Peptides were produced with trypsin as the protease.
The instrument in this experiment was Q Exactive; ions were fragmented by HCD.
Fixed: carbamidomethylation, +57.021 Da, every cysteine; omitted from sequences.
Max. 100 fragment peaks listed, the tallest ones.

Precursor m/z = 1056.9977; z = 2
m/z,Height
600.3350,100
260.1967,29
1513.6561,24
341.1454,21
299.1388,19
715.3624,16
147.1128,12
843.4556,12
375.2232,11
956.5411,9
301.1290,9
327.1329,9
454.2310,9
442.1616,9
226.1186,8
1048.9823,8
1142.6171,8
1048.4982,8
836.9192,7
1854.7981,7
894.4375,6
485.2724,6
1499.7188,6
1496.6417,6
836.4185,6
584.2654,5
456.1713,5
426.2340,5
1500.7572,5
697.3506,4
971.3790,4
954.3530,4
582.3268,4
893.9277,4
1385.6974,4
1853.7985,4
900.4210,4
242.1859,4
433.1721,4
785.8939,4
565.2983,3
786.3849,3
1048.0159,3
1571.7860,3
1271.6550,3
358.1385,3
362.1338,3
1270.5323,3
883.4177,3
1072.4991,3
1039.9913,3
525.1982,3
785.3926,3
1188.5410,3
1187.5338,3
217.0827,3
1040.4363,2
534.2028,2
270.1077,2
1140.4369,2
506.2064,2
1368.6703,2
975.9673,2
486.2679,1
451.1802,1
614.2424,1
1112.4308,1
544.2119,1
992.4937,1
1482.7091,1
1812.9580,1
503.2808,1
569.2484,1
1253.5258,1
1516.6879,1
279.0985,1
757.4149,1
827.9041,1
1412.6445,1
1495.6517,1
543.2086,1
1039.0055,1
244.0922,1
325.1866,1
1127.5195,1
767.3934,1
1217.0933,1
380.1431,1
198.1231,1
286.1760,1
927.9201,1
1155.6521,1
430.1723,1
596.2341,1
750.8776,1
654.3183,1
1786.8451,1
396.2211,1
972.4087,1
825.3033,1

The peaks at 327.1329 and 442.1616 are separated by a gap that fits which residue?
The interval measures 115.0287 and matches aspartate (D), residue mass 115.0269.

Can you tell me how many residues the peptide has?
17 amino acid residues.

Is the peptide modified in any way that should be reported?
Modifications to report: none.

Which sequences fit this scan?
1. YYDTANNEWLKDPQDIK (firm, 99%)

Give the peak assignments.
147.11 -> y1, 260.20 -> y2, 375.22 -> y3, 503.28 -> y4, 600.34 -> y5, 715.36 -> y6, 843.46 -> y7, 956.54 -> y8, 1142.62 -> y9, 1271.66 -> y10, 1385.70 -> y11, 785.89 -> y13++, 836.42 -> y14++, 1786.85 -> y15, 893.93 -> y15++, 327.13 -> b2, 442.16 -> b3, 543.21 -> b4, 614.24 -> b5, 971.38 -> b8, 1270.53 -> b10, 1513.66 -> b12, 1853.80 -> b15, 242.19 -> y2-H2O, 485.27 -> y4-H2O, 582.33 -> y5-H2O, 697.35 -> y6-H2O, 1368.67 -> y11-NH3, 1482.71 -> y12-NH3, 827.90 -> y14-NH3++, 525.20 -> b4-H2O, 596.23 -> b5-H2O, 825.30 -> b7-NH3, 954.35 -> b8-NH3, 1140.44 -> b9-NH3, 1495.65 -> b12-H2O, 1496.64 -> b12-NH3, 299.14 -> a2, 198.12 -> int PQ-CO, 217.08 -> int DT, 226.12 -> int PQ, 244.09 -> int NE, 279.10 -> int YD, 341.15 -> int DPQ, 362.13 -> int YDT-H2O, 380.14 -> int YDT, 430.17 -> int NEW, 451.18 -> int YDTA, 454.23 -> int PQDI, 456.17 -> int DPQD, 544.21 -> int NNEW, 836.92 -> y14++ 13C, 894.44 -> y15++ 13C, 1854.80 -> b15 13C

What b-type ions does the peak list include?
b2, b3, b4, b5, b8, b10, b12 and b15.

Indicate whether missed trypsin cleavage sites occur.
Missed cleavages: 1; C-terminal to K11.

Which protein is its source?
Glycoside hydrolase family 5 domain-containing protein (NEMVEDRAFT_v1g207223, A7S5R8), residues 320 to 336.